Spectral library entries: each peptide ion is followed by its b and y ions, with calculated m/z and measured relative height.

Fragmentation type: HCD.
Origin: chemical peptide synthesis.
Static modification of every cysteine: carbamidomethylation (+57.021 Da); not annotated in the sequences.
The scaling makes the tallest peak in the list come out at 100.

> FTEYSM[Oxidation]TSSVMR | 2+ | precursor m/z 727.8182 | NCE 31
<peaks>
1) 175.1190 -> 46 y_1
2) 249.1234 -> 85 b_2
3) 306.1594 -> 20 y_2
4) 378.1660 -> 35 b_3
5) 405.2278 -> 13 y_3
6) 414.1911 -> 8 y_7++
7) 457.7072 -> 7 y_8++
8) 492.2599 -> 39 y_4
9) 539.2388 -> 6 y_9++
10) 541.2293 -> 4 b_4
11) 579.2919 -> 56 y_5
12) 603.7601 -> 7 y_10++
13) 628.2613 -> 7 b_5
14) 654.2839 -> 5 y_11++
15) 680.3396 -> 100 y_6
16) 827.3750 -> 64 y_7
17) 914.4070 -> 100 y_8
18) 1077.4703 -> 72 y_9
19) 1206.5129 -> 38 y_10
20) 1307.5607 -> 10 y_11
</peaks>

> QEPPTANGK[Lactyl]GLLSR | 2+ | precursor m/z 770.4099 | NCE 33
<peaks>
1) 175.1190 -> 100 y_1
2) 258.1085 -> 15 b_2
3) 262.1510 -> 60 y_2
4) 355.1612 -> 11 b_3
5) 375.2350 -> 59 y_3
6) 452.2140 -> 46 b_4
7) 488.3191 -> 99 y_4
8) 683.3541 -> 87 b_13++
9) 1282.7114 -> 13 y_12
</peaks>

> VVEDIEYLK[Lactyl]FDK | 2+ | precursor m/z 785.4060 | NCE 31
<peaks>
1) 147.1128 -> 65 y_1
2) 199.1441 -> 100 b_2
3) 262.1397 -> 26 y_2
4) 328.1867 -> 14 b_3
5) 409.2082 -> 20 y_3
6) 443.2137 -> 43 b_4
7) 581.3055 -> 6 b_9++
8) 609.3243 -> 89 y_4
9) 621.8163 -> 7 y_9++
10) 712.3532 -> 3 b_11++
11) 722.4083 -> 36 y_5
12) 885.4716 -> 44 y_6
13) 1014.5142 -> 66 y_7
14) 1127.5983 -> 12 y_8
15) 1242.6252 -> 24 y_9
16) 1371.6678 -> 45 y_10
17) 1470.7362 -> 7 y_11
</peaks>